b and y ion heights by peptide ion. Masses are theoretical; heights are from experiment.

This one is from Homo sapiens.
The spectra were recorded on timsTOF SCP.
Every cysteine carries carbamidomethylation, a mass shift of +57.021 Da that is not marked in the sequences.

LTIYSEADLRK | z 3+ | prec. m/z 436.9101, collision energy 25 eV
303.214:32 [y2]; 409.722:100 [y7++];
416.298:24 [y3]; 491.254:70 [y8++];
531.325:34 [y4]; 547.796:49 [y9++];
598.320:74 [y10++]; 602.362:30 [y5];
731.405:43 [y6]; 818.437:75 [y7];
981.500:63 [y8]

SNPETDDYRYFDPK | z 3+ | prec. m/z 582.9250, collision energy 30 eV
244.166:86 [y2]; 428.178:57 [b4];
494.748:81 [y7++]; 609.775:83 [y9++];
621.257:79 [b10++]; 660.299:100 [y10++];
669.324:42 [y5]; 724.820:84 [y11++];
773.346:40 [y12++]; 830.368:65 [y13++];
1078.444:31 [b9]

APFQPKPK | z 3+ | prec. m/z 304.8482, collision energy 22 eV
244.166:76 [y2]; 316.166:56 [b3];
469.313:100 [y4]; 597.372:83 [y5];
744.440:33 [y6]